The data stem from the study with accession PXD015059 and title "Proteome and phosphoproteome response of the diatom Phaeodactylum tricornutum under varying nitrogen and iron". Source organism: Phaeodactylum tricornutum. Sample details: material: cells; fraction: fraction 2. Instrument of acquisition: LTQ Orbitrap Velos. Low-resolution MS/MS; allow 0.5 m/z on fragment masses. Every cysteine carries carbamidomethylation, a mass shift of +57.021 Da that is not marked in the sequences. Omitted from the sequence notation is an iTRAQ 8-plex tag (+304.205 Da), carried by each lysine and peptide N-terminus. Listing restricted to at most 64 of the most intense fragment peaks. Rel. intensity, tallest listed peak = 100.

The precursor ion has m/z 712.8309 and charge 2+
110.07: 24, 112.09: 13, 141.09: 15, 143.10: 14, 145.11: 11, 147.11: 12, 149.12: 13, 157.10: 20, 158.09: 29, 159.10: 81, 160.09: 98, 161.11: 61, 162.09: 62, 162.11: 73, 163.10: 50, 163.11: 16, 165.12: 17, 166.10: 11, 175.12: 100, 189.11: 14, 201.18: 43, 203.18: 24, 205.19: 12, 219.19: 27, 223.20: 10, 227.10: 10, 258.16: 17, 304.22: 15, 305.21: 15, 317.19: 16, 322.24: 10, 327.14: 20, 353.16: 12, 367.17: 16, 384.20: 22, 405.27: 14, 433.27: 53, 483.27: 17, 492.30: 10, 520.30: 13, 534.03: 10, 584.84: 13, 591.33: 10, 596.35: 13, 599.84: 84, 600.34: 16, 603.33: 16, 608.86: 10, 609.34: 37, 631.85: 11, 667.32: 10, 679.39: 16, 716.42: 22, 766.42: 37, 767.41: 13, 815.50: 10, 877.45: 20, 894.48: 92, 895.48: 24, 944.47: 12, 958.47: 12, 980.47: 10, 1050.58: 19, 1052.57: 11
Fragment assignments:
y1+: 175.12
y2+: 304.22
y1-H2O+: 157.10
y1-NH3+: 158.09
b3-NH3+: 600.34
b5-H2O+: 877.45
a1+: 405.27
y3+ or b1+: 433.27
y8-H3PO4+ or b6-H3PO4+: 894.48
Peptide call: QP[Oxidation]APT[Phospho]PEER
Est. probability: 0.70
Not ruled out: QPAP[Oxidation]T[Phospho]PEER, probability 0.10; QPAPT[Phospho]P[Oxidation]EER, probability 0.10
Observed mass: 1423.647 Da